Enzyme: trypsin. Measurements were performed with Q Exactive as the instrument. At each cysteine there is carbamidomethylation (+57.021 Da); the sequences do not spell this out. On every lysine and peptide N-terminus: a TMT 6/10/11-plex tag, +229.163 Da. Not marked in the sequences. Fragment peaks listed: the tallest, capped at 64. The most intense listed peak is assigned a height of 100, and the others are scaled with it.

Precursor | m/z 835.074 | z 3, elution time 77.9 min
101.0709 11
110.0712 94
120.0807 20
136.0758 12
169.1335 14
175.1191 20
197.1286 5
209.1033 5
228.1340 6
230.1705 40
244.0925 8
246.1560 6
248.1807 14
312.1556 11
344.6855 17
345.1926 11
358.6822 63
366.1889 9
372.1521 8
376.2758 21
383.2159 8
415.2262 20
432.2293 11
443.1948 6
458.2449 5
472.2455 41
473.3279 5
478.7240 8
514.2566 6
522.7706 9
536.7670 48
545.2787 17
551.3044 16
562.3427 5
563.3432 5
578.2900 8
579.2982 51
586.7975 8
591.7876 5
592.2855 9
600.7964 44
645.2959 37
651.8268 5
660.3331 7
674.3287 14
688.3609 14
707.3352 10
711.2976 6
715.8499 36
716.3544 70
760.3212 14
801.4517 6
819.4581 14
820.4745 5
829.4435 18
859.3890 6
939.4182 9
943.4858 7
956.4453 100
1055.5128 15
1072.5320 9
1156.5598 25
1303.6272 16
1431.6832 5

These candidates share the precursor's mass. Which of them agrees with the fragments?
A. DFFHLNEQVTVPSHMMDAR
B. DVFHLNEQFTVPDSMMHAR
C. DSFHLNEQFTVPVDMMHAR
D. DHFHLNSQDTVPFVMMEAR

Selected: C, DSFHLNEQFTVPVDMMHAR. b and y ions that find a matching peak: 4 for A, 6 for B, 26 for C and 3 for D.

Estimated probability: 99%
Marked peaks:
101.0709 immonium Q
110.0712 immonium H
120.0807 immonium F
169.1335 internal-VP-CO
175.1191 y1
197.1286 internal-VP
209.1033 internal-HA
228.1340 internal-LN
230.1705 cleaved tag
244.0925 internal-NE
246.1560 y2
312.1556 internal-PVD
345.1926 b1
358.6822 b4^2
366.1889 y3-NH3
372.1521 y6-NH3^2
383.2159 y3
415.2262 b5^2
432.2293 b2
443.1948 internal-PVDM
472.2455 b6^2
478.7240 y8^2
514.2566 y4
536.7670 b7^2
551.3044 a3
579.2982 b3
591.7876 b8-H2O^2
592.2855 b8-NH3^2
600.7964 b8^2
645.2959 y5
674.3287 b9^2
688.3609 a4
707.3352 y12-H2O^2
711.2976 internal-PVDMMH
715.8499 b10-H2O^2
716.3544 b4
760.3212 y6
801.4517 a5
829.4435 b5
859.3890 y7
939.4182 y8-NH3
943.4858 b6
956.4453 y8
1055.5128 y9
1072.5320 b7
1156.5598 y10
1303.6272 y11
1431.6832 y12